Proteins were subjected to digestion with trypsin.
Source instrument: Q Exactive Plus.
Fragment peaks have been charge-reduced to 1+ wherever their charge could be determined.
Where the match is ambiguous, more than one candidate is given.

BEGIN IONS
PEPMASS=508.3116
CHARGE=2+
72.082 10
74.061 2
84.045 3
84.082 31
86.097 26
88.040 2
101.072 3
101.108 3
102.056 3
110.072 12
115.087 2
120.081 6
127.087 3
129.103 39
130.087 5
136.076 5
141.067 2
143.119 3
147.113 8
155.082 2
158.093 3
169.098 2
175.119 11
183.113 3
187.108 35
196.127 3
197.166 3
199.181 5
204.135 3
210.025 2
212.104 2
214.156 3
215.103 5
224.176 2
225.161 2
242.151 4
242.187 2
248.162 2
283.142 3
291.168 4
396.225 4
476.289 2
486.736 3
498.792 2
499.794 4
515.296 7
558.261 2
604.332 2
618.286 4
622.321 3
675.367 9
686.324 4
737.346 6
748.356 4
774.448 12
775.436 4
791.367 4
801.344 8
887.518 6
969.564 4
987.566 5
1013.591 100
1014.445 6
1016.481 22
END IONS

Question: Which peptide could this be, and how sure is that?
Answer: KLVAAIESGK
Chance of being right: 99%
Also possible: none close

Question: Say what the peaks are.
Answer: y1 (147.11), y2 (204.14), y3 (291.17), y6 (604.33), y7 (675.37), y9 (887.52), b2 (242.19), y1-H2O (129.10), y1-NH3 (130.09), y2-NH3 (187.11), b2-H2O (224.18), b2-NH3 (225.16), a1 (101.11), precursor-NH3^2+ (499.79), internal-VAA (242.15), immonium V (72.08), immonium E-H2O (84.05), immonium K-NH3 (84.08), immonium L/I (86.10), immonium E (102.06)

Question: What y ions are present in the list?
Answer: y1, y2, y3, y6, y7 and y9.

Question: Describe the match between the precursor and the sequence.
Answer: The mass error is +1.3 ppm, as the calculated m/z is 508.3109.

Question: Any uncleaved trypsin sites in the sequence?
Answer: Cleavage did not occur after K1; the total is 1.